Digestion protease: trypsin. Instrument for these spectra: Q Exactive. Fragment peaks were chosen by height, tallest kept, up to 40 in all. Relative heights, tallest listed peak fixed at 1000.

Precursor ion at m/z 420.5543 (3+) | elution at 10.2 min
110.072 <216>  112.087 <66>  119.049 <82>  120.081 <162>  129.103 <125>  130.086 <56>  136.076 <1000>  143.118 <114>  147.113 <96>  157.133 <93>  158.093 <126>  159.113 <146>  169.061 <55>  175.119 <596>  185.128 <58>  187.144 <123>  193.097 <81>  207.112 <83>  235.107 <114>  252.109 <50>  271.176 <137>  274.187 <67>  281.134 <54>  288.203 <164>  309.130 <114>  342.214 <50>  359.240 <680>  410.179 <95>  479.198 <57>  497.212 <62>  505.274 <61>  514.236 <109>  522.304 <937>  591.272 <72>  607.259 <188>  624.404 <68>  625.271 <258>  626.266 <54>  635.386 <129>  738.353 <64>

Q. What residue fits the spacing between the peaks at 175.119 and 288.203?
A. The step is 113.084; leucine or isoleucine (L/I) has residue mass 113.084 and matches it.

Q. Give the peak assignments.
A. y1 at 175.12, y2 at 288.20, y3 at 359.24, y4 at 522.30, y5 at 635.39, b4 at 309.13, b5 at 410.18, b6 at 497.21, b7 at 625.27, b8 at 738.35, y1-NH3 at 158.09, y2-NH3 at 271.18, y3-NH3 at 342.21, y4-NH3 at 505.27, b6-H2O at 479.20, b7-H2O at 607.26, a4 at 281.13, int. AI-CO at 157.13, int. AI at 185.13, int. YA-CO at 207.11, int. YA at 235.11, int. GGH at 252.11, imm. H at 110.07, imm. R-NH3 at 112.09, imm. Y at 136.08

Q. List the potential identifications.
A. GGGHTSQIYAIR [almost certain]

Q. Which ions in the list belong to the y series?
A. y1, y2, y3, y4 and y5.

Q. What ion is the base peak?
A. The peak at m/z 136.076 is assigned to imm. Y, which represents the immonium ion of tyrosine.

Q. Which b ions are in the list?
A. b4, b5, b6, b7 and b8.

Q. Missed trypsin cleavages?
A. No site was missed.